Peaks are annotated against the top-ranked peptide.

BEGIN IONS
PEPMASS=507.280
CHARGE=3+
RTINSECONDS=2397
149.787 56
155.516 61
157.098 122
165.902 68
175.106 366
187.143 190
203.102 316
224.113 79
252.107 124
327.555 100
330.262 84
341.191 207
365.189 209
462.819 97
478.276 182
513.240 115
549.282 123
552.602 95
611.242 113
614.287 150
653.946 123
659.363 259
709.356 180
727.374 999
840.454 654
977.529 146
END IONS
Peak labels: [(341.19, "y3"), (513.24, "y5"), (614.29, "y6"), (727.37, "y7"), (840.45, "y8"), (659.36, "y12^2"), (203.10, "b2"), (709.36, "y7-H2O"), (175.11, "a2"), (224.11, "NH-CO internal"), (252.11, "NH internal"), (365.19, "LNH internal"), (478.28, "LLNH internal")]
Matches:
1) TTLLNHILTGDHGK (near certain, 99%)
Molecular formula: C66H110N20O21
Share of listed intensity explained: 74%
Bonds covered: 6 of 13
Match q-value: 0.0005
Order not shown by the fragments: L3-H6, G10-D11, H12-K14

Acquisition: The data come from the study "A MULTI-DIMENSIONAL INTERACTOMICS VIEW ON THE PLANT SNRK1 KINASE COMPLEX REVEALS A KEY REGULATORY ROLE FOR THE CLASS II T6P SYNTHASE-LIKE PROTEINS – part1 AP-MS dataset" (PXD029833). Sampled organism(s): Arabidopsis thaliana. Protein digestion was performed with trypsin.